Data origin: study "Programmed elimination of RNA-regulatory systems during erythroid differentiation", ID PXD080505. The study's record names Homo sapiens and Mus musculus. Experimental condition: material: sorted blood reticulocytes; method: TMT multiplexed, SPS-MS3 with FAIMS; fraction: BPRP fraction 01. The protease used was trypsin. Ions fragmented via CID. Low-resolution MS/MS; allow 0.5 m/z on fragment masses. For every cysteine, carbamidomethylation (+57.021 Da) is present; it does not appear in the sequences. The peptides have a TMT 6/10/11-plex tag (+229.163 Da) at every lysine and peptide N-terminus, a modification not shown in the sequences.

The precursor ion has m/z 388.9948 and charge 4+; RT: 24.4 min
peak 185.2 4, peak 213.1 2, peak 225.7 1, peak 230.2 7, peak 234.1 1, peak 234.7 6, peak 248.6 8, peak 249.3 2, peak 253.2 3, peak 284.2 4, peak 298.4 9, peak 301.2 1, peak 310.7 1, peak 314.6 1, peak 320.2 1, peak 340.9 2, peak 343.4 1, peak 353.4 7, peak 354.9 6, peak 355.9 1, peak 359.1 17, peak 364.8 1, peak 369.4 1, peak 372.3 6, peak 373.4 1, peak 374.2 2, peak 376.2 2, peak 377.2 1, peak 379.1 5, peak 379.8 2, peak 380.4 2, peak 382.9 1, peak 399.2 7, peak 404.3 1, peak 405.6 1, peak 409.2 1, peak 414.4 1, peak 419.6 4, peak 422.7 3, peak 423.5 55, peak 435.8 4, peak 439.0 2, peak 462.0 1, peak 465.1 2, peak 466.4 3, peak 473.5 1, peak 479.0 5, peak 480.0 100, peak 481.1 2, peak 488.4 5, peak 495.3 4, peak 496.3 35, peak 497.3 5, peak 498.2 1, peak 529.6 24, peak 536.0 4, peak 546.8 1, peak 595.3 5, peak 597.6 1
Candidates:
1) EKELVAHLR, probability 0.99
Chemical formula: C64[13C]8H123N17[15N]2O18
Monoisotopic mass: 1551.9503 Da
Share of listed intensity explained: 68%
Cleavages seen: 3 of 8
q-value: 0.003
Neutral mass: 1551.950 Da
Stretches of unproven order: E1-E3, A6-R9
Fragment matches: 248.6 y4 2+, 298.4 y5 2+, 354.9 y6 2+, 359.1 b1 or b2 2+, 423.5 b3 2+, 480.0 b4 2+, 496.3 y4, 497.3 y4 iso1, 529.6 b5 2+, 595.3 y5